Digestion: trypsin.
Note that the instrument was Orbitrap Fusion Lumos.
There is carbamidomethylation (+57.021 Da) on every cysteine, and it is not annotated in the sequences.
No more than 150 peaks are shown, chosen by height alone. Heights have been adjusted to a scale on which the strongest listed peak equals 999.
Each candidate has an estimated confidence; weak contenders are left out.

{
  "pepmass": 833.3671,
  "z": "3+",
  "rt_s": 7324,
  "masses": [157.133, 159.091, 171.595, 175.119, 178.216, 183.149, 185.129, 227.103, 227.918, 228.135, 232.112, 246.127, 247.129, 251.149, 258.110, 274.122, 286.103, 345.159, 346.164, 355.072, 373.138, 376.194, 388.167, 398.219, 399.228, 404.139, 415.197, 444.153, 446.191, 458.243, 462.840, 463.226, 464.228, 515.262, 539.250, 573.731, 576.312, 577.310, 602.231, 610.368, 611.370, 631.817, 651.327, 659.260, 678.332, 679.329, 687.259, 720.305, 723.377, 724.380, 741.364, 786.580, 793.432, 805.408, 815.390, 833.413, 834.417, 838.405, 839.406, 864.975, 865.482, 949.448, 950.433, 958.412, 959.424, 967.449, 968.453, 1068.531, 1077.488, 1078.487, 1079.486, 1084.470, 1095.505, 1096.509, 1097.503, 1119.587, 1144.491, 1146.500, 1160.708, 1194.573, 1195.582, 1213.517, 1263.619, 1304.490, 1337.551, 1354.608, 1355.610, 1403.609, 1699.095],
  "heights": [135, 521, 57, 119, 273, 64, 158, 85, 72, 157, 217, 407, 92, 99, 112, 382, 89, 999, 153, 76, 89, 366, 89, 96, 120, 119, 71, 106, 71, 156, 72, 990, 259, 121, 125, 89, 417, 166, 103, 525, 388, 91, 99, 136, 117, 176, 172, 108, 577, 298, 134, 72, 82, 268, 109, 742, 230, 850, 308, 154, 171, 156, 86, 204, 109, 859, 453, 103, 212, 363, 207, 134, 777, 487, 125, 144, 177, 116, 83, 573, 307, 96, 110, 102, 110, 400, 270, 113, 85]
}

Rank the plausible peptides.
CLALGPECGWCVQEDFISGGSR (prob. 0.99)

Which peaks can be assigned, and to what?
157.133 (int LA-CO); 159.091 (imm. W); 175.119 (y_1); 185.129 (int LA); 227.103 (int PE); 228.135 (int VQ); 246.127 (a_2); 247.129 (a_2 isotope); 258.110 (int QE); 274.122 (b_2); 345.159 (b_3); 346.164 (b_3 isotope); 373.138 (int QED); 376.194 (y_4); 388.167 (int CVQ); 404.139 (int CGW); 444.153 (int GPEC); 458.243 (b_4); 463.226 (y_5); 464.228 (y_5 isotope); 515.262 (b_5); 539.250 (y_10-H2O++); 576.312 (y_6); 577.310 (y_6 isotope); 723.377 (y_7); 724.380 (y_7 isotope); 741.364 (b_7); 838.405 (y_8); 839.406 (y_8 isotope); 949.448 (y_9-H2O); 958.412 (b_9); 959.424 (b_9 isotope); 967.449 (y_9); 968.453 (y_9 isotope); 1078.487 (y_10-NH3); 1079.486 (y_10-NH3 isotope); 1095.505 (y_10); 1096.509 (y_10 isotope); 1097.503 (y_10 2nd isotope); 1144.491 (b_10); 1194.573 (y_11); 1195.582 (y_11 isotope); 1354.608 (y_12); 1355.610 (y_12 isotope)

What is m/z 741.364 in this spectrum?
m/z 741.364 is assigned as b_7, that is, the first 7 residues (CLALGPE), charge 1+.

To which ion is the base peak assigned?
Peak at m/z 345.159, assigned b_3: the first 3 residues (CLA), charge 1+.

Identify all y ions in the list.
y1, y4, y5, y6, y7, y8, y9, y10, y11 and y12.

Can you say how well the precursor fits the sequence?
Error in ppm: -1.2 (calculated m/z 833.3681).